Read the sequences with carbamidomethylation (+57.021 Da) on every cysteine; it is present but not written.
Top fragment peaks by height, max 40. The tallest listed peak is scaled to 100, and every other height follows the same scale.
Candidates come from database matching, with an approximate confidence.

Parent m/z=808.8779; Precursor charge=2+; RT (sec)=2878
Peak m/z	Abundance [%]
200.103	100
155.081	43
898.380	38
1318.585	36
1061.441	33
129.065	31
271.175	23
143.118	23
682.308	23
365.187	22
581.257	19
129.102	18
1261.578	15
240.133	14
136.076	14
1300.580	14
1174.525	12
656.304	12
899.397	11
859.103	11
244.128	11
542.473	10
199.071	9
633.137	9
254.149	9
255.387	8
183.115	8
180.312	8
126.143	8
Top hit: GAAVGSLYSETSESMK
Confidence: 0.99
Modified residues: none | Monoisotopic mass: 1615.7400 Da | Precursor mass error: +0.8 ppm | Matched intensity: 65% | Backbone bonds with an ion: 10 of 15 | Precursor neutral mass: 1615.741 Da | Stretches of unproven order: G1-A2, S9-E10, S12-E13, S14-K16
Fragment assignments: b2+ = 129.065, y1-H2O+ = 129.102, Y immonium = 136.076, b3+ = 200.103, int(VGS) = 244.128, y3+ = 365.187, y5+ = 581.257, y6+ = 682.308, y8+ = 898.380, y9+ = 1061.441, y10+ = 1174.525, y11+ = 1261.578, y12-H2O+ = 1300.580, y12+ = 1318.585

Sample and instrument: Enzyme: trypsin. The spectra come from Q Exactive, and fragmentation was by HCD.